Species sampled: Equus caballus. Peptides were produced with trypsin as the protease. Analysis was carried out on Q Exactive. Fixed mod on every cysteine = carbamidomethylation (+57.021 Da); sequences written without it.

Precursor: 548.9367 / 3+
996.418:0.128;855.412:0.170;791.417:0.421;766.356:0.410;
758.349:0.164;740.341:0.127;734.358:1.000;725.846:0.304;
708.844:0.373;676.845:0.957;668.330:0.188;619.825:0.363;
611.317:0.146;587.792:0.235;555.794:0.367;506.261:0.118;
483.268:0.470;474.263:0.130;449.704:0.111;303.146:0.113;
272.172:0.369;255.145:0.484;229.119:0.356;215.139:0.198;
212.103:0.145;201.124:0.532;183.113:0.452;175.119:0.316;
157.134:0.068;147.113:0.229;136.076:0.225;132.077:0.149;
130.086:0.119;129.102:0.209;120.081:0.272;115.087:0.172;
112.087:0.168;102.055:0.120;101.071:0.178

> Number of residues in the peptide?
Residues: 13.

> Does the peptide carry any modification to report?
Affirmative: oxidation on M8.

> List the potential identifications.
LDNQYRPM[Oxidation]QPNPR
Probability: 99%

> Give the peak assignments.
* 101.071 = immonium Q
* 112.087 = immonium R-NH3
* 136.076 = immonium Y
* 175.119 = y1
* 201.124 = a2
* 229.119 = b2
* 255.145 = y2-NH3
* 272.172 = y2
* 474.263 = y8-CH4SO++
* 483.268 = y4
* 506.261 = y8++
* 555.794 = y9-CH4SO++
* 587.792 = y9++
* 676.845 = y11-CH4SO++
* 708.844 = y11++
* 734.358 = y12-CH4SO++
* 766.356 = y12++
* 791.417 = y7-CH4SO
* 855.412 = y7

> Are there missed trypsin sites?
Zero missed sites.